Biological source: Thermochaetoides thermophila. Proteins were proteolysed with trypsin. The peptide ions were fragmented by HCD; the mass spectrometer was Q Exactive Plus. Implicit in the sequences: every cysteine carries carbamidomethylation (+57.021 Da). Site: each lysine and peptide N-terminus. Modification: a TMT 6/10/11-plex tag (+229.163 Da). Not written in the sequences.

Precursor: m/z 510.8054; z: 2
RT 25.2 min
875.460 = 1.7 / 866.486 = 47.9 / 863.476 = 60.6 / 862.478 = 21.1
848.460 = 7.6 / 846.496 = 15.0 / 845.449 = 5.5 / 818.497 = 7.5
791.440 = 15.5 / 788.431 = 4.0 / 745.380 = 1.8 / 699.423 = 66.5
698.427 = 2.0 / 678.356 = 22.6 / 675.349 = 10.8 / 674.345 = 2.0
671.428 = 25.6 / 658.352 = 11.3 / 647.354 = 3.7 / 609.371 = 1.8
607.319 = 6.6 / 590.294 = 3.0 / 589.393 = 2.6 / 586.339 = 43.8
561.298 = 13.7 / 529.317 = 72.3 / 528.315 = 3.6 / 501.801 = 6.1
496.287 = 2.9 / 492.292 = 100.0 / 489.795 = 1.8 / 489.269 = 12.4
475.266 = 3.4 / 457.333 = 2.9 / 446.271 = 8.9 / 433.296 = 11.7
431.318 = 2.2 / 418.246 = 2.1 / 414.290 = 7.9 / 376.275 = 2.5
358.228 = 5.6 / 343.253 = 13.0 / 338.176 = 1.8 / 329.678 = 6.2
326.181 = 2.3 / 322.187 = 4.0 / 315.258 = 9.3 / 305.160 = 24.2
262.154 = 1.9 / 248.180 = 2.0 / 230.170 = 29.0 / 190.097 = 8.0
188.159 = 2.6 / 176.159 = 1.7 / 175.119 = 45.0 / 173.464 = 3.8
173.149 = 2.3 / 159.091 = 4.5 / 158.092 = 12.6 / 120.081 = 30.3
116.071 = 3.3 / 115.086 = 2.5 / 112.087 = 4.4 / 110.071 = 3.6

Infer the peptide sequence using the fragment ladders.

Neutral mass 1019.596 Da (precursor m/z 510.8054, 2+).

From a start of water plus a proton (19.018), the y ions read from the C-terminal end:
y1 175.119: +156.101 = R
y2 322.187: +147.068 = F
y4 492.292: +170.105 = a mass that would fit A + V, or G + L/I
y5 607.319: +115.027 = D
y6 678.356: +71.037 = A
Remaining mass between the last y ion and MH+: 342.25 = L/I with the terminal +229.16

The b series goes from the N-terminus, and its starting value is a proton (1.007):
b1 343.253: +342.246 = L/I with the terminal +229.16
b2 414.290: +71.037 = A
b3 529.317: +115.027 = D
b4 586.339: +57.022 = G
b5 699.423: +113.084 = L/I
b6 846.496: +147.073 = F
Last b -> MH+ - H2O (whole peptide): 156.10 = R

The matched sequence, LADGLFR, has a theoretical mass of 1019.597 Da. The steps do not tell L from I, so the letters chosen there are not shown by the ladders.

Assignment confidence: confident
Fragment annotation: Imm-R-NH3 at 112.09, Imm-F at 120.08, y1-NH3 at 158.09, y1 at 175.12, tag ion at 230.17, y2-NH3 at 305.16, a1 at 315.26, y2 at 322.19, b1 at 343.25, b2 at 414.29, y3-NH3 at 418.25, y4-NH3 at 475.27, y4 at 492.29, parent-H2O²⁺ at 501.80, b3 at 529.32, b4 at 586.34, y5-NH3 at 590.29, y5 at 607.32, a5 at 671.43, y6 at 678.36, b5 at 699.42, a6 at 818.50, b6 at 846.50